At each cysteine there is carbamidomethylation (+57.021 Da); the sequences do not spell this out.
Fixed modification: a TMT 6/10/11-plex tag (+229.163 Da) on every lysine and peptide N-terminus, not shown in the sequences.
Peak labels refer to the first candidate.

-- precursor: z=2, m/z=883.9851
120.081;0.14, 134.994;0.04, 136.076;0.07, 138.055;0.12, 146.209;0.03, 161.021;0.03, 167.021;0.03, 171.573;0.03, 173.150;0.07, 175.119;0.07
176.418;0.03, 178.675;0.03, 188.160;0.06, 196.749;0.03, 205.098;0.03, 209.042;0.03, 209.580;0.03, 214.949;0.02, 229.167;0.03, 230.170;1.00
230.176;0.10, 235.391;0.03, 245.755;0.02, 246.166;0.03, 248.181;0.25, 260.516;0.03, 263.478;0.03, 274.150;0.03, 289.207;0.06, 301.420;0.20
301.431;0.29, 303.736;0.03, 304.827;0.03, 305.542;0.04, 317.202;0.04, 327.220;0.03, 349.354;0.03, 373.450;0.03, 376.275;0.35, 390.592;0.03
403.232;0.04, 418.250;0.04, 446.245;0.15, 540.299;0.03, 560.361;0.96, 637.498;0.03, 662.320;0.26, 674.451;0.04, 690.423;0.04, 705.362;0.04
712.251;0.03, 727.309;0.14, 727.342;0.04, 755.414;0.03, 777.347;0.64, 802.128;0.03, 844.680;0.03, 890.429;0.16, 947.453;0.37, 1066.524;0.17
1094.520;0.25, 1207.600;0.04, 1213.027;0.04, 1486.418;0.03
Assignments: cleaved tag (230.170), y3 (560.361), b5 (777.347), b7 (947.453), y1 (376.275), b4 (662.320), b8 (1094.520), a8 (1066.524), b6 (890.429), b2 (446.245), imm F (120.081), a1 (289.207), b1 (317.202), a2 (418.250), b9 (1207.600), int GF (205.098)
Putative peptide: SETDDIGFIPSK [very high, 99%]
Monoisotopic mass: 1765.9504 Da
Taxon: Mus musculus
Precursor neutral mass: 1765.956 Da
Specificity: one end was not made by the enzyme

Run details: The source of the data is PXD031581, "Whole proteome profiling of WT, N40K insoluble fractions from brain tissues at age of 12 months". The biological source of the sample is Mus musculus. Proteins were digested with trypsin. Peptides were fragmented with HCD and the spectra were recorded on Q Exactive HF.